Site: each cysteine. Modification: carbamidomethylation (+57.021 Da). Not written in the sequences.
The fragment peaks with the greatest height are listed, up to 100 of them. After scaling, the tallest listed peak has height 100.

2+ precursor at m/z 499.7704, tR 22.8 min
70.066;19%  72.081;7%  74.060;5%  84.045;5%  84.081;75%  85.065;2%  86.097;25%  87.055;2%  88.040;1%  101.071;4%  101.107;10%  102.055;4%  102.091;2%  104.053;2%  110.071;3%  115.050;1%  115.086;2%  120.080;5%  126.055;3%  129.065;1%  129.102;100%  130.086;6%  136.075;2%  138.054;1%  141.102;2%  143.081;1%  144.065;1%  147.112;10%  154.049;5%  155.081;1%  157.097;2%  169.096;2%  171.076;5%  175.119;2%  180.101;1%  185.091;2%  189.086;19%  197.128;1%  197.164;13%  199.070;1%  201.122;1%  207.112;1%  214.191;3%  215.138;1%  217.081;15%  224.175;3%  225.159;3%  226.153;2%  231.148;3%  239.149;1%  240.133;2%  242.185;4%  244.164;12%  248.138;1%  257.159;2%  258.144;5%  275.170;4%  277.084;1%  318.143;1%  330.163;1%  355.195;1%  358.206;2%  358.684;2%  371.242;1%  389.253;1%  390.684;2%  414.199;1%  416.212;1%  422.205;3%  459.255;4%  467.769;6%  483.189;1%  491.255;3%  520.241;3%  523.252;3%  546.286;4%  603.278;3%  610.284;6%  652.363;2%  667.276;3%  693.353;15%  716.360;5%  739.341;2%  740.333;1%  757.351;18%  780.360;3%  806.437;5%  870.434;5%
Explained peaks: 147.112 -> y1, 275.170 -> y2, 422.205 -> y3, 523.252 -> y4, 610.284 -> y5, 757.351 -> y6, 870.434 -> y7, 242.185 -> b2, 389.253 -> b3, 129.102 -> y1-H2O, 130.086 -> y1-NH3, 257.159 -> y2-H2O, 258.144 -> y2-NH3, 358.206 -> y3-CH4SO, 546.286 -> y5-CH4SO, 693.353 -> y6-CH4SO, 739.341 -> y6-H2O, 806.437 -> y7-CH4SO, 224.175 -> b2-H2O, 225.159 -> b2-NH3, 371.242 -> b3-H2O, 459.255 -> b4-NH3, 101.107 -> a1, 214.191 -> a2, 467.769 -> prec-CH4SO^2+, 491.255 -> prec-NH3^2+, 483.189 -> int FSTM[+15.9949], 74.060 -> imm T, 84.045 -> imm Q-NH3, 84.081 -> imm K-NH3, 86.097 -> imm L/I, 101.071 -> imm Q, 104.053 -> imm M, 120.080 -> imm F
Peptide matches:
  KIFSTM[+15.9949]QK	near certain
Modifications: oxidation on M6
Formula: C44H75N11O13S
Share of listed intensity explained: 66%
Bonds covered: 7 of 7
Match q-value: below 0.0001
Protein match: Inositol-1-monophosphatase (LOC115570187, A0A671WEN1)
Position in protein: 177-184
Organism: Sparus aurata
Observed mass: 997.526 Da
Residues the ladder does not order: none

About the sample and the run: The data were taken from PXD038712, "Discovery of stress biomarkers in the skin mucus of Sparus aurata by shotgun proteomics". Sample source (organism): Sparus aurata. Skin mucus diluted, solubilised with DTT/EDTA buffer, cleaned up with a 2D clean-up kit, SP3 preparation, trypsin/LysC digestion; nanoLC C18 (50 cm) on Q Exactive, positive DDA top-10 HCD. The sample: material: skin mucus; treatment: hypoxia. Protein cleavage by trypsin. Note that the instrument was Q Exactive.